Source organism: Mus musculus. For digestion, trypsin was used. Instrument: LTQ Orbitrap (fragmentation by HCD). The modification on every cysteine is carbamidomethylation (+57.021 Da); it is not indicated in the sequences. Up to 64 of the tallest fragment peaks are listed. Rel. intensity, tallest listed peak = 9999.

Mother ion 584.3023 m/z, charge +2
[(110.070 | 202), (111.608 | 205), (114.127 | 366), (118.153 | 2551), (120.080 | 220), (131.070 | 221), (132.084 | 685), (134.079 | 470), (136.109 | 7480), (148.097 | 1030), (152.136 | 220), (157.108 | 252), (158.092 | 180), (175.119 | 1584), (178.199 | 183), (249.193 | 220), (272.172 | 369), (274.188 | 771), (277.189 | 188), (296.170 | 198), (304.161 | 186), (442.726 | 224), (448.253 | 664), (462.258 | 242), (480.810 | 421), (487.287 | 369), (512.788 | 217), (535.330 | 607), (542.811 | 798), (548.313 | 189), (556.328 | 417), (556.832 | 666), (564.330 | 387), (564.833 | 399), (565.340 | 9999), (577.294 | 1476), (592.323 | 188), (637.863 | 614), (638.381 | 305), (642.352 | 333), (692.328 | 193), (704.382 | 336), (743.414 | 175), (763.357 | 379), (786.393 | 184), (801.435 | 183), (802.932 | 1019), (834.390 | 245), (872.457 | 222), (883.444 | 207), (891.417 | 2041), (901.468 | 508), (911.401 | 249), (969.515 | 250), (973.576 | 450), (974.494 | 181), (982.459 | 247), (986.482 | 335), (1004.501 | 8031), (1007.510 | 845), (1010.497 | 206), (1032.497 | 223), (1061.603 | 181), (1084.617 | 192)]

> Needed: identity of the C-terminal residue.
Arginine, symbol R.

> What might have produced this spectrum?
(me2+4)-MLGAADESSVR (prob. 0.90)

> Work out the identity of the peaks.
1004.501: y10+, 136.109: a1+, 891.417: y9+, 175.119: y1+, 577.294: y5+, 274.188: y2+, 448.253: y4+, 763.357: y7+, 986.482: y10-H2O+, 157.108: y1-H2O+, 834.390: y8+, 249.193: a2+, 692.328: y6+, 277.189: b2+, 158.092: y1-NH3+

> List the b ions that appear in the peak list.
b2.

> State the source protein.
Kinesin-like protein KIF21A (Kif21a, Q9QXL2), residues 1 to 11.

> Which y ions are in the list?
y1, y2, y4, y5, y6, y7, y8, y9 and y10.

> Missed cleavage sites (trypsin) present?
Zero missed sites.